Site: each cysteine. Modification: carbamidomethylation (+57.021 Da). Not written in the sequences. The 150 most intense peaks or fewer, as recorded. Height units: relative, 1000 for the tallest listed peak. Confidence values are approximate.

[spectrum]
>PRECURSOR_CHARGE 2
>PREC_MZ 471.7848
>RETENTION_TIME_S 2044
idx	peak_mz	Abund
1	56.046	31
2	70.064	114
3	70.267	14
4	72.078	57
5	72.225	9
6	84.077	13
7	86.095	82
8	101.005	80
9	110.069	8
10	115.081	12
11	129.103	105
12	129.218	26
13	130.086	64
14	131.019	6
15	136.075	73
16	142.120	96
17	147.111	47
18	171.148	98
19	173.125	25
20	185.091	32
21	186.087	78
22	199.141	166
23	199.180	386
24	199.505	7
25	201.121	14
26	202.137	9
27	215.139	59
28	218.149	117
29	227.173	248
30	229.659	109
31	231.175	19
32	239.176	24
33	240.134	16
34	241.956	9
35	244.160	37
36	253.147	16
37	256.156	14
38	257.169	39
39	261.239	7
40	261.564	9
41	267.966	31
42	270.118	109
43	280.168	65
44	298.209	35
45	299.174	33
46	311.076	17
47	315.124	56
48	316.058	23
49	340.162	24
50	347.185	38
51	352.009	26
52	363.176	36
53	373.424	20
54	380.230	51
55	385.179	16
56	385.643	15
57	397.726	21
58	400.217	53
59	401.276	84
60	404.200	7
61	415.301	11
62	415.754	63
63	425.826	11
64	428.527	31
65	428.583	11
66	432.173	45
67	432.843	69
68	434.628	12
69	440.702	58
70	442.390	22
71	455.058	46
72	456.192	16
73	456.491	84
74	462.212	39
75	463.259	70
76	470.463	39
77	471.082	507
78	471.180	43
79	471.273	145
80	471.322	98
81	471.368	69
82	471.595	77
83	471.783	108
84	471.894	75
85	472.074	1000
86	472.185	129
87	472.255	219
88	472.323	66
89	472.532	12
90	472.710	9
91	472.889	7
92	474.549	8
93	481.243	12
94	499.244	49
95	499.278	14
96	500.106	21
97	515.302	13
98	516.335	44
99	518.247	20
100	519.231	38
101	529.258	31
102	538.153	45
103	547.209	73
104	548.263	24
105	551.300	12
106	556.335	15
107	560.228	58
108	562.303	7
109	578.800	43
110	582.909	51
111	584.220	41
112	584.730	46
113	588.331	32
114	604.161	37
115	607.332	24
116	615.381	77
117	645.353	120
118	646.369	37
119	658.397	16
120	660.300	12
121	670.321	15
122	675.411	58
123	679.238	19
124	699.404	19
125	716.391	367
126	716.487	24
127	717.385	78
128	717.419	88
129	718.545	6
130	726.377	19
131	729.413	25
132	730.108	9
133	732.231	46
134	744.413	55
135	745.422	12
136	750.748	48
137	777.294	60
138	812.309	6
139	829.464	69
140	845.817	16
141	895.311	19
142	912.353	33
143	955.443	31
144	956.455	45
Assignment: LLAGGEALAK, firm, 99%
Modifications: none; Formula: C42H75N11O13; Precursor mass error: +0.5 ppm; Share of listed intensity explained: 22%; Cleavages seen: 6 of 9; Observed mass: 941.555 Da; Order taken from the database: G5-L8
Annotated peaks:
ion	m/z
Imm-L/I	86.095
y1-NH3	130.086
y1	147.111
internal AGG	186.087
a2	199.180
y2-NH3	201.121
y2	218.149
b2	227.173
b3	298.209
prec-NH3++	463.259
prec++	471.783
y6	588.331
y7	645.353
y8	716.391
y9	829.464

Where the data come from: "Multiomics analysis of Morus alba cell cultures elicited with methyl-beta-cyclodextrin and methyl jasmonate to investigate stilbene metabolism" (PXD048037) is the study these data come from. Species of origin: Morus alba. Sample conditions: material: suspension culture cells; extract: total protein, phenol extraction, tryptic digest; time: 72 h. For digestion, trypsin was used. Instrument and fragmentation method: 6550 iFunnel Q-TOF LC/MS, CID.